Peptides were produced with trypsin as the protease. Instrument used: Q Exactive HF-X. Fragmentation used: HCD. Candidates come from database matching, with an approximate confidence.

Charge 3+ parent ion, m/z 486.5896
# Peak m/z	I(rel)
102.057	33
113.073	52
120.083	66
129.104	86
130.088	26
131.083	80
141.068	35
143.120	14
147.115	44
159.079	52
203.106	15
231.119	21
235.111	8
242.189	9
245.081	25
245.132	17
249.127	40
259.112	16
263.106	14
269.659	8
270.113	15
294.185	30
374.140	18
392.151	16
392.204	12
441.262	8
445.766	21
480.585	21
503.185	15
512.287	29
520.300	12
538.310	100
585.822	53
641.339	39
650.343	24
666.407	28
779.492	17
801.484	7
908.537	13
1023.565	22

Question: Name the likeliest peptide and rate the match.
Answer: GTEFDELKPFFK
Probability correct: 99%

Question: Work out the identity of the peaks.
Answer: [(102.057, "immonium E"), (120.083, "immonium F"), (129.104, "y1-H2O"), (130.088, "y1-NH3"), (131.083, "a2"), (141.068, "b2-H2O"), (147.115, "y1"), (159.079, "b2"), (235.111, "FD-CO internal"), (242.189, "LK internal"), (245.081, "DE internal"), (245.132, "PF internal"), (263.106, "FD internal"), (269.659, "y4++"), (270.113, "b3-H2O"), (294.185, "y2"), (374.140, "EFD-H2O internal"), (392.151, "EFD internal"), (392.204, "PFF internal"), (445.766, "y7-H2O++"), (480.585, "precursor-H2O+++"), (512.287, "y8++"), (520.300, "y4-H2O"), (538.310, "y4"), (585.822, "y9++"), (641.339, "y10-H2O++"), (650.343, "y10++"), (666.407, "y5"), (779.492, "y6"), (908.537, "y7"), (1023.565, "y8")]

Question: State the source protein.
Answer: UDP-N-acetylmuramoylalanine--D-glutamate ligase (murD, A0A1D2LHU6, Brochothrix thermosphacta), residues 359 to 370.